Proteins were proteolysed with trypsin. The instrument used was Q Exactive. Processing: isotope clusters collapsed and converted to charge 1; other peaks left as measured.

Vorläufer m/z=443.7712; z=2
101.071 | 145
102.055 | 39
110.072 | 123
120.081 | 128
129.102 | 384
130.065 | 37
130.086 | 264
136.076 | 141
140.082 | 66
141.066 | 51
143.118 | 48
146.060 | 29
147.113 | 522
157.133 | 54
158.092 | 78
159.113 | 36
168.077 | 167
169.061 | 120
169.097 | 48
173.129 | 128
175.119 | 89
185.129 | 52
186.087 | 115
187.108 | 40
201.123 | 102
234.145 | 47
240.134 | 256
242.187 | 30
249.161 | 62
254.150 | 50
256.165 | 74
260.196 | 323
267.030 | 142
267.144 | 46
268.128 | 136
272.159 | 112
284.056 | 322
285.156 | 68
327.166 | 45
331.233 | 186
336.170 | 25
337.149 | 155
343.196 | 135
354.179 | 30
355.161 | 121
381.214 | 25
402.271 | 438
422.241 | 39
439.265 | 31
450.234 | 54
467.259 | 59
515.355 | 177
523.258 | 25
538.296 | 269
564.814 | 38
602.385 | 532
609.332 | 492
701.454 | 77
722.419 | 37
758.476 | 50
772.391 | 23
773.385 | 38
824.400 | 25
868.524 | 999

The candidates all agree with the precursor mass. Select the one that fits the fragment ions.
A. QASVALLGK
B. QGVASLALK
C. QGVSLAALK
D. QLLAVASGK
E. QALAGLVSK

QGVSLAALK, choice C.

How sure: 0.99
Peak assignments: {"147.113": "y1", "260.196": "y2", "331.233": "y3", "402.271": "y4", "515.355": "y5", "602.385": "y6", "701.454": "y7", "758.476": "y8", "186.087": "b2", "285.156": "b3", "129.102": "y1-H2O", "130.086": "y1-NH3", "242.187": "y2-H2O", "168.077": "b2-H2O", "169.061": "b2-NH3", "267.144": "b3-H2O", "268.128": "b3-NH3", "354.179": "b4-H2O", "355.161": "b4-NH3", "467.259": "b5-H2O", "538.296": "b6-H2O", "609.332": "b7-H2O", "722.419": "b8-H2O", "101.071": "a1", "158.092": "a2", "157.133": "internal-LA-CO", "159.113": "internal-VS-CO", "169.097": "internal-VS-H2O", "173.129": "internal-SL-CO", "185.129": "internal-LA", "187.108": "internal-VS", "201.123": "internal-SL", "254.150": "internal-SLA-H2O", "256.165": "internal-LAA", "272.159": "internal-SLA", "343.196": "internal-SLAA"}